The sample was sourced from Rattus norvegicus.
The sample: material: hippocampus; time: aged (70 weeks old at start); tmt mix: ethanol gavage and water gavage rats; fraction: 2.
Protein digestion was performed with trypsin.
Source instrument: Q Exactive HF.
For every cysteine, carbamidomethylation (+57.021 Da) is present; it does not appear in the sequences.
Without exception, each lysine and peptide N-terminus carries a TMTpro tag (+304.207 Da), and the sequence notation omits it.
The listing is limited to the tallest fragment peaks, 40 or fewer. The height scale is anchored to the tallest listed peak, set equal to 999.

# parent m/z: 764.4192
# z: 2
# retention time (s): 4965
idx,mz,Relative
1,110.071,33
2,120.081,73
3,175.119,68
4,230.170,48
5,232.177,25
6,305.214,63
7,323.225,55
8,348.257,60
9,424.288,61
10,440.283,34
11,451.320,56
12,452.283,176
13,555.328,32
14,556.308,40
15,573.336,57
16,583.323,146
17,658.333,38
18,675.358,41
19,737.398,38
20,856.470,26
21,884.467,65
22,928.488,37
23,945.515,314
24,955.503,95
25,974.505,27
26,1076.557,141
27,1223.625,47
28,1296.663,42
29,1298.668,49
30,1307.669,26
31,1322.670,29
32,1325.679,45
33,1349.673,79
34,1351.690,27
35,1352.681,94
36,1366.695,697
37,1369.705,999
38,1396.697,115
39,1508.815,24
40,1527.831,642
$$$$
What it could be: {"FMPGFAPLTSR": "confident, 99%"}
Mods: only the fixed ones; Molecular formula: C65[13C]7H111N15[15N]2O17S; Precursor error: -0.1 ppm; Backbone bonds with an ion: 6 of 10; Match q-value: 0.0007; Measured neutral mass: 1526.824 Da; Cleavage: one end was not made by the enzyme; Residues whose order the peaks leave open: P3-G4, P7-S10
Peak assignments:
120.081 Imm-F
175.119 y1
305.214 whole tag
424.288 a1
452.283 b1
555.328 a2
556.308 y5-NH3
573.336 y5
583.323 b2
737.398 b4
856.470 a5
884.467 b5
928.488 y9-NH3
945.515 y9
955.503 b6
1076.557 y10
1527.831 prec